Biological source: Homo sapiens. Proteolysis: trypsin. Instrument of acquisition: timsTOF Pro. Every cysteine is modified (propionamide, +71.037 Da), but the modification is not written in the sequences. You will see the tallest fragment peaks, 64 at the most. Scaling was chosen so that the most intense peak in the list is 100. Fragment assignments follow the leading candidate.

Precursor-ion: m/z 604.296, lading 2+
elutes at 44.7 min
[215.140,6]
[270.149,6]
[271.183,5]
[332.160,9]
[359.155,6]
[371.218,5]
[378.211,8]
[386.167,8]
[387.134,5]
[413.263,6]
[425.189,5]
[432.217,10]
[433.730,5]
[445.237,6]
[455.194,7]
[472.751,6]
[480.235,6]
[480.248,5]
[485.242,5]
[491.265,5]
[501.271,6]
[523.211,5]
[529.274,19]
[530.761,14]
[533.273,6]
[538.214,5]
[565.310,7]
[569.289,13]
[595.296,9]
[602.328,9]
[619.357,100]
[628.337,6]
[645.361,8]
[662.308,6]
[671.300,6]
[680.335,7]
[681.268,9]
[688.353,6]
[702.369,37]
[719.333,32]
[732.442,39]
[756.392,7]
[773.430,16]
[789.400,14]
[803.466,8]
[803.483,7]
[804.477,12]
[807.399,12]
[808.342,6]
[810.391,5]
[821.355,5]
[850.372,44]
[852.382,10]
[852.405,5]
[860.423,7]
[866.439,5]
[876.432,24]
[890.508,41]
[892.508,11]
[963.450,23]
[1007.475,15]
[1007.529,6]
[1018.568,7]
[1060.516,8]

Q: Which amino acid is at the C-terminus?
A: Arginine [R].

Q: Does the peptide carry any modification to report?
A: Nope.

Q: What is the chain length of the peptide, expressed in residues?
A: Length: 10 residues.

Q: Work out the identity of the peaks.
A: 432.217 [y3 +QER] | 533.273 [y4 +T] | 662.308 [y5 +E] | 719.333 [y6 +G] | 850.372 [y7 +M] | 963.450 [y8 +L] | 1060.516 [y9 +P] | 530.761 [y9^2] | 595.296 [precursor-18^2]

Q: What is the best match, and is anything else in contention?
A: FPLMGETQER
Posterior probability: 0.99
Also possible: nothing close

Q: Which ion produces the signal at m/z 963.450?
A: The identity of the m/z 963.450 peak is y8: the last 8 residues (LMGETQER), charge 1+.

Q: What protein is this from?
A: PH and SEC7 domain-containing protein 2 (PSD2, Q9BQI7), residues 372 to 381.